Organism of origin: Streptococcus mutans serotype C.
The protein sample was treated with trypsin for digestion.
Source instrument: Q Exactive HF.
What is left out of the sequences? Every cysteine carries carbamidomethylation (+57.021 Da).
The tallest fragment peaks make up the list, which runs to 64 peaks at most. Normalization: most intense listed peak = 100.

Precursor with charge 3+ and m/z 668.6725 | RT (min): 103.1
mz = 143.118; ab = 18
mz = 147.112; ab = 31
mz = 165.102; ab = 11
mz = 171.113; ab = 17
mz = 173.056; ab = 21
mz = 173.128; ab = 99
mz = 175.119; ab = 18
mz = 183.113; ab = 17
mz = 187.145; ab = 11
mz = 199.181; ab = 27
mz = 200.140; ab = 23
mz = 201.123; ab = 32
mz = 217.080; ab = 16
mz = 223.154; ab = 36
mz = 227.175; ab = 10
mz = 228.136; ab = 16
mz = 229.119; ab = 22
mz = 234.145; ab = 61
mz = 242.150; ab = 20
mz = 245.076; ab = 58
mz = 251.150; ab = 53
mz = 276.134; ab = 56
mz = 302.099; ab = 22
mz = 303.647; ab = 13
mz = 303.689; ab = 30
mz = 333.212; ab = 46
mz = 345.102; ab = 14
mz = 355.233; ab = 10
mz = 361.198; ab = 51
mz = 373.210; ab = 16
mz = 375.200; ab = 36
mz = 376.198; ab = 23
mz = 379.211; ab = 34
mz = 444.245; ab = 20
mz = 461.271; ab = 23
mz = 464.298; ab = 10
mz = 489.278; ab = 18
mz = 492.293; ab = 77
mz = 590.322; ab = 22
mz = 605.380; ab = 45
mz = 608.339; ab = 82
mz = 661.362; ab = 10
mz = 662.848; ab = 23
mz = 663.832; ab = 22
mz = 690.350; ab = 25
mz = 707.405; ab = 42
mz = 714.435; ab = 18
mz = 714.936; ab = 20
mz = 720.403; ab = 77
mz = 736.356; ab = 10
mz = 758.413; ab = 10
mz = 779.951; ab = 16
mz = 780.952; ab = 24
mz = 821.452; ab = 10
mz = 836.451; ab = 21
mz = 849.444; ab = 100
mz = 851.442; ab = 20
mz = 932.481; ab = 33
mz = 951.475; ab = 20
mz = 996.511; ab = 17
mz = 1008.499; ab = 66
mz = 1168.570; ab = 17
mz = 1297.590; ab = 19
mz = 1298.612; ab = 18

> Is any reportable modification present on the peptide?
None to report.

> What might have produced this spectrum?
HIQLLDEFGDEVFQVSK
Reliability: 99%
Alternatives: none found

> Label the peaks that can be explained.
y1	147.112
int. GD	173.056
int. LL-CO	199.181
int. QV-CO	200.140
int. LD-CO	201.123
int. DE-CO	217.080
a2	223.154
int. LL	227.175
int. QV	228.136
int. LD	229.119
y2	234.145
int. IQ	242.150
int. DE	245.076
b2	251.150
int. FQ	276.134
int. GDE	302.099
y3	333.212
int. IQL	355.233
b3-H2O	361.198
int. VFQ	375.200
b3	379.211
y4-NH3	444.245
y4	461.271
a4	464.298
b4	492.293
y5-H2O	590.322
b5	605.380
y5	608.339
y6	707.405
b6	720.403
a7	821.452
y7	836.451
b7	849.444
y8	951.475
b8	996.511
y9	1008.499
b10	1168.570

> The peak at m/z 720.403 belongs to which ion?
The ion b6 accounts for m/z 720.403: the first 6 residues (HIQLLD), charge 1+.

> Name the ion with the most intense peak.
Identity of m/z 849.444: b7 - the first 7 residues (HIQLLDE), charge 1+.

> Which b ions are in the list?
b2, b3, b4, b5, b6, b7, b8 and b10.